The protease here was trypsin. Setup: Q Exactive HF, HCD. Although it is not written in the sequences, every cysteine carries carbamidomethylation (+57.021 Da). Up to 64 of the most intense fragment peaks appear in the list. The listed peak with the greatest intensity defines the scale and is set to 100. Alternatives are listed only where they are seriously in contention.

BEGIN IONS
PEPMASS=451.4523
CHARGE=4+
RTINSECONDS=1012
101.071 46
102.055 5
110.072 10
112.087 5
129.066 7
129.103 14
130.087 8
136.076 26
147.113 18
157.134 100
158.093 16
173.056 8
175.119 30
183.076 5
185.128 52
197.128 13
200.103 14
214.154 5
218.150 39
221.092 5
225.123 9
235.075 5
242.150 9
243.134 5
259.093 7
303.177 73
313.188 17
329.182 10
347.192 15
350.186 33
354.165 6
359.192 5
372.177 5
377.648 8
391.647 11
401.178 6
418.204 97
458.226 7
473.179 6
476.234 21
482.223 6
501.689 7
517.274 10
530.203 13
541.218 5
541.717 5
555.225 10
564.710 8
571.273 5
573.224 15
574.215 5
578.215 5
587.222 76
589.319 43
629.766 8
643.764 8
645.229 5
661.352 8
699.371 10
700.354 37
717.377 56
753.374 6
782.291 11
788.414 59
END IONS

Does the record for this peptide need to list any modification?
Yes, it carries oxidation on M1.

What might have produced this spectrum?
M(ox)SSHDAHYGGNLVDGAR (confidence 99%)

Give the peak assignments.
110.072 [imm(H)]; 112.087 [imm(R-NH3)]; 136.076 [imm(Y)]; 158.093 [y1-NH3]; 175.119 [y1]; 235.075 [b2]; 303.177 [y3]; 391.647 [b7(2+)]; 401.178 [y4-NH3]; 418.204 [y4]; 473.179 [b8(2+)]; 501.689 [b9(2+)]; 517.274 [y5]; 530.203 [b10(2+)]; 571.273 [y11-NH3(2+)]; 578.215 [b11-H2O(2+)]; 587.222 [b11(2+)]; 643.764 [b12(2+)]; 645.229 [b6]; 782.291 [b7]

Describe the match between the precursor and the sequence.
Theoretical m/z 451.4523; mass error -0.1 ppm.

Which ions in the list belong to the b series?
b2, b6, b7, b8, b9, b10, b11 and b12.